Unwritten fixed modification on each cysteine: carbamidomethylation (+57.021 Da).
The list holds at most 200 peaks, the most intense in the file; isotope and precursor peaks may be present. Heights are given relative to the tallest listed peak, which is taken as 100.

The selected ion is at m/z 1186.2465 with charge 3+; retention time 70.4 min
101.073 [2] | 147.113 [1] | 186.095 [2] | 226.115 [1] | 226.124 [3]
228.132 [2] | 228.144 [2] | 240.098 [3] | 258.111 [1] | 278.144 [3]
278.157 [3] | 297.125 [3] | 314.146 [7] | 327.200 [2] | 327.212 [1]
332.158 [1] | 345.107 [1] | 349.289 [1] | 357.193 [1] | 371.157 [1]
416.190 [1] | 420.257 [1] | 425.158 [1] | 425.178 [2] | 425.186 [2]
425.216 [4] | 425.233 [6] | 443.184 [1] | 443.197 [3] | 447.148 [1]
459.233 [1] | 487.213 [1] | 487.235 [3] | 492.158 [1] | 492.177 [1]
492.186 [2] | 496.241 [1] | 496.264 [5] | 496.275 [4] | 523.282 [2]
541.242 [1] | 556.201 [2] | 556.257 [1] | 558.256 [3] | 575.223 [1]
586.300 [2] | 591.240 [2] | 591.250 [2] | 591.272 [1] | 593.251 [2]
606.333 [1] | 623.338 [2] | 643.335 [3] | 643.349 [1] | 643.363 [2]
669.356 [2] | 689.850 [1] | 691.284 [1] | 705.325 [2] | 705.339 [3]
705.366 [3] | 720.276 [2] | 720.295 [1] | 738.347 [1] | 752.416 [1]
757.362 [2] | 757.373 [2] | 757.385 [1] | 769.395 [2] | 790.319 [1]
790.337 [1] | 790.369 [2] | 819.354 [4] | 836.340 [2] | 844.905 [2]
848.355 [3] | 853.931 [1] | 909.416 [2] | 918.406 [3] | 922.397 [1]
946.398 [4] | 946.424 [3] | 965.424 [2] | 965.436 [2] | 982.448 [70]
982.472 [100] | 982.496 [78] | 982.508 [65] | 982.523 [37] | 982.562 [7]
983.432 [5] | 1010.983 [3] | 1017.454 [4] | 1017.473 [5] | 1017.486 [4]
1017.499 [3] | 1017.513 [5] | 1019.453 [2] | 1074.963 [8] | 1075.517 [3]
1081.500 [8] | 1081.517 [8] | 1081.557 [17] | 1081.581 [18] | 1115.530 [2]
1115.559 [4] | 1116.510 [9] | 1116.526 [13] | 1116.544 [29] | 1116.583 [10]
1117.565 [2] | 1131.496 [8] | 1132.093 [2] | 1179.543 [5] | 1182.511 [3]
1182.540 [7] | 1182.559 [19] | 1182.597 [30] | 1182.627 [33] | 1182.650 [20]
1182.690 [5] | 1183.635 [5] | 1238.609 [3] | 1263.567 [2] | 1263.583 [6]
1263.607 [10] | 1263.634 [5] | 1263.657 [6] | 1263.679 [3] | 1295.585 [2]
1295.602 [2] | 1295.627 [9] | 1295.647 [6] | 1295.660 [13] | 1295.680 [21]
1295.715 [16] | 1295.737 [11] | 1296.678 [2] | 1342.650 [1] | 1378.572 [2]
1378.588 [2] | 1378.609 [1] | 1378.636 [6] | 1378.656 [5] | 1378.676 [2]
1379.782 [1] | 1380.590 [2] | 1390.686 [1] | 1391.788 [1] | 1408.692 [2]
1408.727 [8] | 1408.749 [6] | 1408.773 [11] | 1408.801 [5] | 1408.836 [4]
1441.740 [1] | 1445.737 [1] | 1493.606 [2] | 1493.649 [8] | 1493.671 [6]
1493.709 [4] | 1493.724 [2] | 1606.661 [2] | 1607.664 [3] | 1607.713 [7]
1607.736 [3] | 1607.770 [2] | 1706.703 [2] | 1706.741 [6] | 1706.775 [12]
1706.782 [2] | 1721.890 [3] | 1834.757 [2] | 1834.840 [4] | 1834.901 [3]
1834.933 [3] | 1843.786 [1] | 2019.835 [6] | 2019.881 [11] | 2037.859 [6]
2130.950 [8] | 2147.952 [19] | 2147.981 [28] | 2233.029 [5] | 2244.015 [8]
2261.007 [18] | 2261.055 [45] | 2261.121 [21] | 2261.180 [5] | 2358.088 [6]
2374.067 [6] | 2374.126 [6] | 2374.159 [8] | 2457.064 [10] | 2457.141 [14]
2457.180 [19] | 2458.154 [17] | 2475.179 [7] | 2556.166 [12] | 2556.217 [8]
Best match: VQVVN(-nh3)HNGDAVFDDNVEQGQLLTVPQNFAFMK (prob. 35%); VQVVNHN(-nh3)GDAVFDDNVEQGQLLTVPQNFAFMK (prob. 35%); something else (prob. 30%)
Observed mass: 3555.718 Da
Fragment annotation for the first candidate:
982.472 y8
982.448 b18 2+
1182.597 y10
1116.544 b11
1295.680 y11
1081.557 y9
1706.775 b16
1408.773 y12
1263.607 b12
1074.963 b20 2+
2130.950 b20-H2O
2244.015 b21-H2O
1081.517 y19-NH3 2+
1607.713 b15
314.146 internal QGQ
2358.088 b22-NH3
1493.671 b14
1378.636 b13
1179.543 b22-NH3 2+
1017.473 b10
496.264 y4
425.216 y3
643.335 y5
918.406 b17 2+
946.424 b9
278.157 y2
705.339 internal PQNFAF
1238.609 b23 2+
1721.890 y15
965.436 y8-NH3
228.132 b2
1296.678 y11 isotope
327.200 b3
909.416 b17-H2O 2+
757.362 b7-NH3
757.373 y6
523.282 b5
147.113 y1

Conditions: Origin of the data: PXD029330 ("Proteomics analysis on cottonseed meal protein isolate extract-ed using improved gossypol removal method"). The origin of the sample is Gossypium hirsutum. Conditions of this sample: material: cottonseed meal protein isolate; treatment: gossypol removal (phosphoric acid in ethanol). The digesting enzyme was trypsin. The data come from TripleTOF 6600.